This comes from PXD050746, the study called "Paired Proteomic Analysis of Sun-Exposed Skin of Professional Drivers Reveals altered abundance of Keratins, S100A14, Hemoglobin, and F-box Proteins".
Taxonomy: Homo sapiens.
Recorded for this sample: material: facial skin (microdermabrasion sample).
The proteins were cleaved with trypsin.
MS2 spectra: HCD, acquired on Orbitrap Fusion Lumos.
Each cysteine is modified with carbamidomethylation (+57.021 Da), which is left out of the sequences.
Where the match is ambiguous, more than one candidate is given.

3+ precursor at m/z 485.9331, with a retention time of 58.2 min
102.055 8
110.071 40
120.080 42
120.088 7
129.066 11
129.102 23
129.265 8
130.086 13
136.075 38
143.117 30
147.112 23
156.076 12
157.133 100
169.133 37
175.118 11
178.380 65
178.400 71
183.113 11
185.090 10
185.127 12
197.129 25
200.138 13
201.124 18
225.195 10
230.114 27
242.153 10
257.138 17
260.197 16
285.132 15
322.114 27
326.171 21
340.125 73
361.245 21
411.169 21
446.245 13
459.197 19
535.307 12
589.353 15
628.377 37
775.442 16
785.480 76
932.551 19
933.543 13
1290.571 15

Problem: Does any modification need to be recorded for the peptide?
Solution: Nope.

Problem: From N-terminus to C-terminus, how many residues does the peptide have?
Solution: 13 residues.

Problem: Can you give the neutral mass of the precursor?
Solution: In daltons, 1454.777, from (m/z − 1.00728) × 3.

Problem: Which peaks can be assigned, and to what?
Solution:
147.112: y1 +K
260.197: y2 +L
361.245: y3 +T
589.353: y5 +EV
785.480: y7 +PV
932.551: y8 +F
535.307: y9(2+) +H
185.127: b2 +AI
129.102: y1-18
130.086: y1-17
157.133: a2
322.114: internal-SDH-18
326.171: internal-PVE
340.125: internal-SDH
102.055: immonium E
110.071: immonium H
120.080: immonium F

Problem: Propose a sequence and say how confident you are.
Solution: AISDHFPVEVTLK
Estimated confidence: 99%

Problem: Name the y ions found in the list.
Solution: y1, y2, y3, y5, y7, y8 and y9.